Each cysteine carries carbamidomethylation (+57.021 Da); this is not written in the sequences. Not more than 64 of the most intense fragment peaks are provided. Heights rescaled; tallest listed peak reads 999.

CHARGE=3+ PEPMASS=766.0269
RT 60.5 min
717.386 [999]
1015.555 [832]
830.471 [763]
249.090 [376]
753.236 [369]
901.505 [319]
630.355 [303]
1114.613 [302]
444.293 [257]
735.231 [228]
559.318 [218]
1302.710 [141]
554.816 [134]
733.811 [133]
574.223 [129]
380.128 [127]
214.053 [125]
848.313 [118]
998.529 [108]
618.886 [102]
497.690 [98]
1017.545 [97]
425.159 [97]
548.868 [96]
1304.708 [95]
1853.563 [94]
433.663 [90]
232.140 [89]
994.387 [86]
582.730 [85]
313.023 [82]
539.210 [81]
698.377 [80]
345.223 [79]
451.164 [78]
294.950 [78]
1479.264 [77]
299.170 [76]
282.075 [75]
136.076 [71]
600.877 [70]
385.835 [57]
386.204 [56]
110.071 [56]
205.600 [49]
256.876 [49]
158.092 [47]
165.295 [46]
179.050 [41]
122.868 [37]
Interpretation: [Acetyl]-M[Oxidation]MACGGSIQTSVNALSADVLGR
Confidence: tentative
Could also be: [Acetyl]-MM[Oxidation]ACGGSIQTSVNALSADVLGR [tentative]
The site of the modification is ambiguous.
Neutral mass: 2295.059 Da
Ion assignments, taking the likeliest candidate: y1-NH3+ at 158.092, y2+ at 232.140, int(NAL) at 299.170, y3+ at 345.223, int(GSIQ) at 386.204, y4+ at 444.293, y5+ at 559.318, y6+ at 630.355, y7+ at 717.386, b7-H2O+ at 735.231, b7+ at 753.236, y8+ at 830.471, b8-H2O+ at 848.313, y9+ at 901.505, b9+ at 994.387, y10-NH3+ at 998.529, y10+ at 1015.555, y11+ at 1114.613, y13+ at 1302.710

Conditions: The sample was obtained from Homo sapiens. Fragmentation = HCD.